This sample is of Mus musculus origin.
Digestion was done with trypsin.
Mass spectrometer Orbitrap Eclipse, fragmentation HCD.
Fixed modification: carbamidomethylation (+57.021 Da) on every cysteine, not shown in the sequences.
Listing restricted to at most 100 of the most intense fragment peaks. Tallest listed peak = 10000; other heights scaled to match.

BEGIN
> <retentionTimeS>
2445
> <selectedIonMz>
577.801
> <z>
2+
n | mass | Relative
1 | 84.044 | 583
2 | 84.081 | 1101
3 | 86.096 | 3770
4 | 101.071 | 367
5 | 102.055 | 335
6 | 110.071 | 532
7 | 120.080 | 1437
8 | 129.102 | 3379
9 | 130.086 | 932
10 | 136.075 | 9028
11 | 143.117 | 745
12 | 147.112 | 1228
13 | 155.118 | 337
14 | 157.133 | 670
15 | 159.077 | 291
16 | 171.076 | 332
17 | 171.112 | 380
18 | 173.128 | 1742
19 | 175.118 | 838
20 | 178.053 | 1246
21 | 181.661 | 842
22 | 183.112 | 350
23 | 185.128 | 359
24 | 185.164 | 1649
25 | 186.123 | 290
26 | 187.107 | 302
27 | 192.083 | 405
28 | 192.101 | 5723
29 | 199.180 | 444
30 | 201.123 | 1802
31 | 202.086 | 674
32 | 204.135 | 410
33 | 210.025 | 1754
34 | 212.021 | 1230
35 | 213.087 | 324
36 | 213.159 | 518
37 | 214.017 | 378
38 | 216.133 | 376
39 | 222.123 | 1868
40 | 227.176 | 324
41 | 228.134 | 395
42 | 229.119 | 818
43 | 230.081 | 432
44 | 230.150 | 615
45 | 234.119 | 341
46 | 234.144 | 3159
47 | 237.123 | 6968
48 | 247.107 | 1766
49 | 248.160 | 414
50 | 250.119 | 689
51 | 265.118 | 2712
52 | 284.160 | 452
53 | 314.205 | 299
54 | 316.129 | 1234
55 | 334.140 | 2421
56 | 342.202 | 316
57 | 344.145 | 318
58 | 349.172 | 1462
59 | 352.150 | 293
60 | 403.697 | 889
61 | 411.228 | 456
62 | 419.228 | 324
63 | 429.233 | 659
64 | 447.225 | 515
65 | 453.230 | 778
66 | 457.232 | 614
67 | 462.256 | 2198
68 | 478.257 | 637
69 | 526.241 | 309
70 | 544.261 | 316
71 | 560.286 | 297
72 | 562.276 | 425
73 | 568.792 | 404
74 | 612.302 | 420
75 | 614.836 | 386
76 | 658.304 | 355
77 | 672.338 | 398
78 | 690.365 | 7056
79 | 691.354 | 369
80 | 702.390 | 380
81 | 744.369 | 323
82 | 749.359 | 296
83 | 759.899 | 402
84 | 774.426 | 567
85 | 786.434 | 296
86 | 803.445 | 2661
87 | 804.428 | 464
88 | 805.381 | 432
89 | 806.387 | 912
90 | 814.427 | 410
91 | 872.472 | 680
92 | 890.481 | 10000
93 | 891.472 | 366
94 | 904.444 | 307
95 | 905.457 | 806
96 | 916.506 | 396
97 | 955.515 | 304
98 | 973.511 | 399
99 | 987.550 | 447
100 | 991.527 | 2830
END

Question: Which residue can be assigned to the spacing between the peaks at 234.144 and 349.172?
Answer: The gap is 115.028, which matches aspartate (D), residue mass 115.027.

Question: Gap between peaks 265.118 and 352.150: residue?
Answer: Subtraction gives 87.032, which matches the residue mass of serine (S) (87.032).

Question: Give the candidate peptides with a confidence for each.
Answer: YTSILDLDSK (0.99)

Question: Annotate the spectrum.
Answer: 84.081 imm. K-NH3; 86.096 imm. L/I; 129.102 y1-H2O; 130.086 y1-NH3; 136.075 imm. Y; 147.112 y1; 173.128 int(SI-CO); 183.112 int(SI-H2O); 199.180 int(IL-CO); 201.123 int(SI); 216.133 y2-H2O; 227.176 int(IL); 229.119 int(LD); 234.144 y2; 237.123 a2; 247.107 b2-H2O; 265.118 b2; 314.205 int(SIL); 334.140 b3-H2O; 342.202 int(ILD); 344.145 int(DLD); 349.172 y3; 352.150 b3; 429.233 int(SILD); 447.225 b4-H2O; 462.256 y4; 568.792 p-H2O^2+; 690.365 y6; 803.445 y7; 872.472 y8-H2O; 890.481 y8; 973.511 y9-H2O; 991.527 y9

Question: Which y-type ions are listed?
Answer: y1, y2, y3, y4, y6, y7, y8 and y9.